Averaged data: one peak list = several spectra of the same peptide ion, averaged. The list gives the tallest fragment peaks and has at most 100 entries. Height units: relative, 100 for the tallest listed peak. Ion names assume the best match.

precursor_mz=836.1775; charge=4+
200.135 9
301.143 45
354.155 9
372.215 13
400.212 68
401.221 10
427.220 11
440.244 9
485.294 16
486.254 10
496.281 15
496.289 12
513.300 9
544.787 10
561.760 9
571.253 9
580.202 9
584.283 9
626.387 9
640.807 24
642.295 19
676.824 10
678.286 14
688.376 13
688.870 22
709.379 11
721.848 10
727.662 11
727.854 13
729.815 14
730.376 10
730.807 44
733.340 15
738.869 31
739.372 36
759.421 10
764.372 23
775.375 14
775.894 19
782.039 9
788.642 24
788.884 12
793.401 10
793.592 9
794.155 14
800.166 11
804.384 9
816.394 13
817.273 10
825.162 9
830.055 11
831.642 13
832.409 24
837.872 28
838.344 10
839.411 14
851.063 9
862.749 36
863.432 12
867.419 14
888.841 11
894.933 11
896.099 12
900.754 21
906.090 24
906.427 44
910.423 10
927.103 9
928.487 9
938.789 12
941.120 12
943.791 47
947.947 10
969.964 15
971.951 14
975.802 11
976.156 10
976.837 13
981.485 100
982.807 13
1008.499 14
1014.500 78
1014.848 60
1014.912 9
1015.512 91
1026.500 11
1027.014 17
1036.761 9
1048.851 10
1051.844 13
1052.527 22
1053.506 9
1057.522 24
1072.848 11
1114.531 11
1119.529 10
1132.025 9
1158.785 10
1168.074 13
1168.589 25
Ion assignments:
| m/z | ion |
|---|---|
| 1052.527 | y9 |
| 584.283 | y10^2+ +D |
| 640.807 | y11^2+ +L |
| 738.869 | y13^2+ +PV |
| 969.964 | y18^2+ |
| 1026.500 | y19^2+ +I |
| 906.090 | y25^3+ |
| 943.791 | y26^3+ +I |
| 981.485 | y27^3+ +I |
| 1014.500 | y28^3+ +V |
| 301.143 | b3 +TAQ |
| 400.212 | b4 +V |
| 513.300 | b5 +I |
| 626.387 | b6 +I |
| 1008.499 | b9 +MNH |
| 816.394 | b16^2+ |
| 730.376 | y13-NH3^2+ |
| 496.281 | b5-NH3 |
| 544.787 | b10-NH3^2+ |
| 721.848 | b14-H2O^2+ |
| 372.215 | a4 |
| 485.294 | a5 |
| 831.642 | parent-H2O^4+ |
| 1114.531 | parent^3+ |
| 401.221 | b4 M+1 |
| 739.372 | y13^2+ M+1 |
| 906.427 | y25^3+ M+1 |
| 1014.848 | y28^3+ M+1 |
| 1027.014 | y19^2+ M+1 |
Peptide candidates:
  TAQVIIMNHPGQIGNGYAPVLDC(+57.02)HTSHIAVK [90%]
Mods: carbamidomethylation on C23
Formula: C146H233N43O43S2
Share of listed intensity explained: 43%
Residues the ladder does not order: T1-Q3, M7-H9, P10-Q12, G14-G16, Y17-A18, P19-V20, C23-K31

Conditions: The analysed material came from Zea mays. The fragmentation method was CID.